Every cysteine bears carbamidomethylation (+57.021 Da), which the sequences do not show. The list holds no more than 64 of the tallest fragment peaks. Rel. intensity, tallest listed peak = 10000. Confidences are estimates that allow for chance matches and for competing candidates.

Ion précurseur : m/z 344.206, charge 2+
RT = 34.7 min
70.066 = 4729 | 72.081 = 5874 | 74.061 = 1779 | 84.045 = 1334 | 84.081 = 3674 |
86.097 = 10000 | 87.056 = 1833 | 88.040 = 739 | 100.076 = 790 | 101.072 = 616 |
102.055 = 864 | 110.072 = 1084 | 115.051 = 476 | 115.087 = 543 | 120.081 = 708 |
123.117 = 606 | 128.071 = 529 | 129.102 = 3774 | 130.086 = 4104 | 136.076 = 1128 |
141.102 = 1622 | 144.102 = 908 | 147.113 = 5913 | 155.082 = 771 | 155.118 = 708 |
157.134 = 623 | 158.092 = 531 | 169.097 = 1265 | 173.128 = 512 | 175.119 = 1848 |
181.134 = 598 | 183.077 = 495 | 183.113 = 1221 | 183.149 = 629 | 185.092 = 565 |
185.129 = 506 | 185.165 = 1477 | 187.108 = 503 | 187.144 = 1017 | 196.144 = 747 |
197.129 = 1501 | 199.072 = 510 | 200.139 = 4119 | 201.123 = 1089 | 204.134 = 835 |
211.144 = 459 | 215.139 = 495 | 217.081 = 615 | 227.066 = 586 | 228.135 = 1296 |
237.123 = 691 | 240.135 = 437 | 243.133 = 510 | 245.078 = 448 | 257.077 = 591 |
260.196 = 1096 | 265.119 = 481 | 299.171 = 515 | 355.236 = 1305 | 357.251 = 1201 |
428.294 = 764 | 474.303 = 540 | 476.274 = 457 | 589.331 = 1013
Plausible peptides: {"VAAGELK": "tentative, 55%", "other": "tentative, 45%"}
Measured neutral mass: 686.397 Da
Annotation: immonium V = 72.081 | immonium E-H2O = 84.045 | immonium K-NH3 = 84.081 | immonium L/I = 86.097 | immonium E = 102.055 | y1-H2O+ = 129.102 | y1-NH3+ = 130.086 | y1+ = 147.113 | y2+ = 260.196 | b4+ = 299.171

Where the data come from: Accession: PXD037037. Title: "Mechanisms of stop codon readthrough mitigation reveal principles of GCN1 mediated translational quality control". Species listed for the study: Caenorhabditis elegans and Homo sapiens. Peptides were produced with trypsin as the protease. The instrument was Q Exactive HF, and the fragmentation method was HCD.